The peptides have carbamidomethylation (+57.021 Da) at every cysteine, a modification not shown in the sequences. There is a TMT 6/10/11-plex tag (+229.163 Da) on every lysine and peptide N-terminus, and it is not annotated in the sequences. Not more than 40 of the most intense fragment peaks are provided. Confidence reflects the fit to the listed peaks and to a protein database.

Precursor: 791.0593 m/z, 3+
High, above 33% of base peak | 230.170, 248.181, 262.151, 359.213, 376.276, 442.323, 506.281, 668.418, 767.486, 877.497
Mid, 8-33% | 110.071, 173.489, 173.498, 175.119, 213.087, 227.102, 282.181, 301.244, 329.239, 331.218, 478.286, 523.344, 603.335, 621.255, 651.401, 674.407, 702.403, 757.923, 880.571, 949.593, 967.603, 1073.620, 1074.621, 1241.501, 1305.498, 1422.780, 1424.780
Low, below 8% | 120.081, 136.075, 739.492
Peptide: VLPEVLSVPDETSHDM[+15.9949]DSR, very strong
Modifications: oxidation on M16
Elemental formula: C97[13C]4H164N25[15N]O37S
Bonds covered: 9 of 18
Measured neutral mass: 2370.156 Da
Stretches of unproven order: P3-E4, P9-D17
Ion assignments: immonium H (110.07), y1 (175.12), whole tag (230.17), y2 (262.15), a1 (301.24), b1 (329.24), b2 (442.32), b4 (668.42), a5 (739.49), b5 (767.49), b6 (880.57), b7-H2O (949.59), b7 (967.60), y11-CH4SO (1241.50), y11 (1305.50)
Another precursor seems to contribute: EFPVPEQFK (2+), giving y1 (376.28), b2 (506.28), y2 (523.34), b3 (603.34), y3 (651.40), b4 (702.40), y5 (877.50), y7 (1073.62)

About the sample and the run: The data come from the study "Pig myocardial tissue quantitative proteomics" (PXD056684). This one is from Sus scrofa domesticus. Recorded for this sample: strain: Large White; material: myocardial tissue. The digesting enzyme was trypsin. Instrument: Orbitrap Fusion; fragmentation: HCD.